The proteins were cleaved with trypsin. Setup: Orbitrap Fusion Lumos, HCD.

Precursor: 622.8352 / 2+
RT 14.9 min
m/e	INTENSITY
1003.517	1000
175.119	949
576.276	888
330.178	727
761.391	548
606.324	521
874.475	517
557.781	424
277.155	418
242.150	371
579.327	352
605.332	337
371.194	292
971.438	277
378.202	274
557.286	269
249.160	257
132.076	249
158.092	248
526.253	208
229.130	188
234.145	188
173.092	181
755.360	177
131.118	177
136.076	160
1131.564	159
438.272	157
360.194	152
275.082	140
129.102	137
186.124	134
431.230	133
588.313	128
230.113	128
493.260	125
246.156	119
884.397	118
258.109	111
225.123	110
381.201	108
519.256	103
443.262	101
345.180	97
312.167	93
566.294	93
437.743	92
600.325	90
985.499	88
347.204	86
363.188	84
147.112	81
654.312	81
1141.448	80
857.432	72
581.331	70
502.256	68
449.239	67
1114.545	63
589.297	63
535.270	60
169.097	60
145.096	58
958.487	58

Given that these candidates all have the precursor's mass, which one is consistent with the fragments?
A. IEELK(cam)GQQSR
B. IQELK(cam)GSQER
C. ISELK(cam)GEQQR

IQELK(cam)GSQER, candidate B. Match counts for b and y ions: 3 for A, 13 for B and 4 for C.

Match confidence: fairly confident
Assignments: 175.119 is y(1), 519.256 is y(4), 576.276 is y(5), 761.391 is y(6), 381.201 is y(6)(2+), 874.475 is y(7), 437.743 is y(7)(2+), 1003.517 is y(8), 502.256 is y(8)(2+), 1131.564 is y(9), 566.294 is y(9)(2+), 242.150 is b(2), 371.194 is b(3), 158.092 is y(1)-NH3, 985.499 is y(8)-H2O, 493.260 is y(8)-H2O(2+), 1114.545 is y(9)-NH3, 557.286 is y(9)-H2O(2+), 557.781 is y(9)-NH3(2+), 225.123 is b(2)-NH3, 230.113 is int. QE-CO, 258.109 is int. QE, 312.167 is int. K(cam)GS-H2O, 330.178 is int. K(cam)GS, 443.262 is int. LK(cam)GS